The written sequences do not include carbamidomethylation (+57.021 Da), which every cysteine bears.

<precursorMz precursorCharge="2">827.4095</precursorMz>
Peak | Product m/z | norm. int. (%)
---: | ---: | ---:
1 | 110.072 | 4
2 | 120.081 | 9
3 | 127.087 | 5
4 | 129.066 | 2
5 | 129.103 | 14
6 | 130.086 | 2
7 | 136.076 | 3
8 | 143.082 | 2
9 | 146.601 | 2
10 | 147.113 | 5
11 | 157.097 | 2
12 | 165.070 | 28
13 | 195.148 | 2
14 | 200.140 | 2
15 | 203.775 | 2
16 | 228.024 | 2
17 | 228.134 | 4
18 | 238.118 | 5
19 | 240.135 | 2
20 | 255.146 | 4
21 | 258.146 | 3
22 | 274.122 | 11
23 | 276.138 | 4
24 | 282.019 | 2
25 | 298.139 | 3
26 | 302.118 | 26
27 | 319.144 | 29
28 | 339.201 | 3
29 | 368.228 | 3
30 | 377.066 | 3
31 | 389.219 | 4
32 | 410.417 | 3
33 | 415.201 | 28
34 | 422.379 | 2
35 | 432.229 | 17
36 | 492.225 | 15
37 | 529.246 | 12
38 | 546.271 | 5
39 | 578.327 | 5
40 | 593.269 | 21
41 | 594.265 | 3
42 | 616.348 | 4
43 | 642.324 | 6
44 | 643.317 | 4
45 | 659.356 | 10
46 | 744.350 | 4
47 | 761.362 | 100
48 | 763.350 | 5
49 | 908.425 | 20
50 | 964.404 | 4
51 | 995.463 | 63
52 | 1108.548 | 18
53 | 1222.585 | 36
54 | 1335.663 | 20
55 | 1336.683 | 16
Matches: {"(+43.01)-M(+15.99)KLNISFPATGCQK": "fair, 80%", "M(+15.99)K(+43.01)LNISFPATGCQK": "speculative, 15%"}
Protein match: Small ribosomal subunit protein eS6 (RPS6, P62753) | Residues: 1-14 | Precursor neutral mass: 1652.804 Da
Matched peaks (best match):
- 147.113: y1
- 492.225: y4
- 593.269: y5
- 761.362: y7
- 908.425: y8
- 995.463: y9
- 1108.548: y10
- 1222.585: y11
- 1335.663: y12
- 319.144: b2
- 432.229: b3
- 546.271: b4
- 659.356: b5
- 129.103: y1-H2O
- 130.086: y1-NH3
- 258.146: y2-NH3
- 255.146: b2-CH4SO
- 302.118: b2-NH3
- 368.228: b3-CH4SO
- 415.201: b3-NH3
- 529.246: b4-NH3
- 642.324: b5-NH3
- 200.140: internal-LN-CO
- 228.134: internal-LN
- 120.081: Imm-F

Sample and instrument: Material from Homo sapiens was analysed. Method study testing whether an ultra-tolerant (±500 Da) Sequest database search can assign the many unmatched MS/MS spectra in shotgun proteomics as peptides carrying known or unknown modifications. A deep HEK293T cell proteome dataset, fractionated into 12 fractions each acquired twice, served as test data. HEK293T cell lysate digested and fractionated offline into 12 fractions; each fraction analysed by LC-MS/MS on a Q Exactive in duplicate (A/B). Conditions of this sample: strain: HEK293T; material: cells; method: Q Exactive, data-dependent MS/MS. The digestion used trypsin. Dissociation method: HCD.